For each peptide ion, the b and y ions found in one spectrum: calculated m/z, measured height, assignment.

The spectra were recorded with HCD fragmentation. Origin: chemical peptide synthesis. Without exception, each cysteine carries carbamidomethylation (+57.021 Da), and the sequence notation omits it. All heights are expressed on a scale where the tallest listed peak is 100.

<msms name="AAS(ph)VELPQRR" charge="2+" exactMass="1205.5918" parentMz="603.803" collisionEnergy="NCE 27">
<m_z>175.119 310.080 331.220 335.211 399.733 449.267 532.766 538.191 556.331 568.285 651.275 669.415 798.458</m_z>
<h>65 3 6 82 47 100 32 15 85 4 3 25 7</h>
<assignment>"y1" "b3" "y2" "y5++" "y6++" "y7++" "y8++" "b5" "y4" "y9++" "b6" "y5" "y6"</assignment>
</msms>

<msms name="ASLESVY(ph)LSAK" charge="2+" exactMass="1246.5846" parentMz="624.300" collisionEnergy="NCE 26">
<m_z>147.113 159.076 218.150 272.160 305.182 380.686 401.203 418.266 424.202 488.235 488.723 545.265 587.304 588.781 661.296 760.364 830.333 847.396 976.439 1089.523 1176.555</m_z>
<h>2 7 3 7 6 1 13 7 2 2 4 21 1 3 30 22 1 100 40 9 1</h>
<assignment>"y1" "b2" "y2" "b3" "y3" "y6++" "b4" "y4" "y7++" "b5" "y8++" "y9++" "b6" "y10++" "y5" "y6" "b7" "y7" "y8" "y9" "y10"</assignment>
</msms>

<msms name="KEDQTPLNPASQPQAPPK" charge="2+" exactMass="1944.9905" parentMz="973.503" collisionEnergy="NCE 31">
<m_z>147.113 244.166 258.145 341.218 373.172 412.255 501.230 602.278 637.367 672.867 699.331 765.425 803.397 812.415 852.457 923.495 926.458 1020.547 1094.548 1134.590 1181.580 1247.674 1309.638 1344.727 1445.775 1534.750 1573.833 1605.787</m_z>
<h>4 20 2 100 7 12 2 13 31 2 1 2 1 6 6 2 15 31 3 8 3 2 9 24 4 2 1 8</h>
<assignment>"y1" "y2" "b2" "y3" "b3" "y4" "b4" "b5" "y6" "y13++" "b6" "y7" "b15++" "b7" "y8" "y9" "b8" "y10" "b10" "y11" "b11" "y12" "b12" "y13" "y14" "b14" "y15" "b15"</assignment>
</msms>

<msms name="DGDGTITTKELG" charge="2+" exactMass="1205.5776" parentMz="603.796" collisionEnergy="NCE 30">
<m_z>173.056 189.123 288.083 318.166 345.104 445.217 446.152 446.261 509.738 547.309 559.236 648.356 660.284 761.440 862.488 889.426 919.509 1018.469 1034.536</m_z>
<h>44 44 41 8 18 4 31 27 14 34 13 93 13 51 13 12 22 100 6</h>
<assignment>"b2" "y2" "b3" "y3" "b4" "b9++" "b5" "y4" "b10++" "y5" "b6" "y6" "b7" "y7" "y8" "b9" "y9" "b10" "y10"</assignment>
</msms>

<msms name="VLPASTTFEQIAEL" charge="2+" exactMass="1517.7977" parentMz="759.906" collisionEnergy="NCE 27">
<m_z>132.102 213.160 261.145 310.213 332.182 381.250 445.266 569.329 573.324 670.377 702.367 817.445 946.488 1074.547 1187.631 1258.668 1306.652 1387.710</m_z>
<h>37 78 67 8 41 12 16 8 18 12 10 20 22 100 49 49 20 27</h>
<assignment>"y1" "b2" "y2" "b3" "y3" "b4" "y4" "b6" "y5" "b7" "y6" "b8" "b9" "b10" "b11" "b12" "y12" "b13"</assignment>
</msms>

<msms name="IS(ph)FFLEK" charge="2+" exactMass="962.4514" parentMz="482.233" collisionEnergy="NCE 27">
<m_z>147.113 268.658 276.155 281.090 389.239 536.308 575.227 683.376 850.375</m_z>
<h>33 2 44 29 44 54 6 74 100</h>
<assignment>"y1" "y4++" "y2" "b2" "y3" "y4" "b4" "y5" "y6"</assignment>
</msms>

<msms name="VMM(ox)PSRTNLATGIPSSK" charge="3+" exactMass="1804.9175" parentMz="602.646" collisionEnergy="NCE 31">
<m_z>147.113 231.116 234.145 321.177 378.152 418.230 467.218 523.760 531.314 559.278 588.335 666.367 689.383 714.894 760.420 788.412 853.932 873.504 933.428 1046.512</m_z>
<h>5 18 6 2 10 55 3 3 1 1 9 2 17 100 9 36 5 1 3 1</h>
<assignment>"y1" "b2" "y2" "y3" "b3" "y4" "b8++" "b9++" "y5" "b10++" "y6" "y13++" "y7" "y14++" "y8" "y15++" "y16++" "y9" "b8" "b9"</assignment>
</msms>

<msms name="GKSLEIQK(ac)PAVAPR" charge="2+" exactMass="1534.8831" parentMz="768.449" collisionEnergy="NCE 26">
<m_z>175.119 186.124 272.172 273.156 343.209 386.240 515.282 610.367 628.366 756.425 780.473 908.531 926.531 1021.615 1150.658 1193.689 1263.742 1264.726 1350.774</m_z>
<h>3 19 17 4 30 6 18 100 21 16 46 76 36 54 35 24 17 11 27</h>
<assignment>"y1" "b2" "y2" "b3" "y3" "b4" "b5" "y6" "b6" "b7" "y7" "y8" "b8" "y9" "y10" "b11" "y11" "b12" "y12"</assignment>
</msms>

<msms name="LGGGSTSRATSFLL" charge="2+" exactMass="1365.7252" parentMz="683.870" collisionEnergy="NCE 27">
<m_z>132.102 171.113 228.134 245.186 285.156 372.188 392.254 444.730 473.235 488.246 561.781 598.817 618.323 627.328 716.369 787.406 807.472 888.453 894.504 975.485 995.552 1082.584 1122.554 1139.605 1196.627 1235.638 1253.648</m_z>
<h>10 8 4 49 4 2 3 6 1 15 43 1 26 4 4 7 2 14 10 23 8 6 100 4 8 16 12</h>
<assignment>"y1" "b2" "b3" "y2" "b4" "b5" "y3" "b10++" "b6" "b11++" "b12++" "y12++" "b13++" "y13++" "b8" "b9" "y7" "b10" "y8" "b11" "y9" "y10" "b12" "y11" "y12" "b13" "y13"</assignment>
</msms>

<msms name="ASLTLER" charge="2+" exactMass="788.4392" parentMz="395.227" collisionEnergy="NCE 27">
<m_z>159.076 175.119 259.650 304.162 316.192 373.208 417.246 518.293 631.377 718.409</m_z>
<h>18 12 2 9 4 3 35 100 54 21</h>
<assignment>"b2" "y1" "y4++" "y2" "y5++" "b4" "y3" "y4" "y5" "y6"</assignment>
</msms>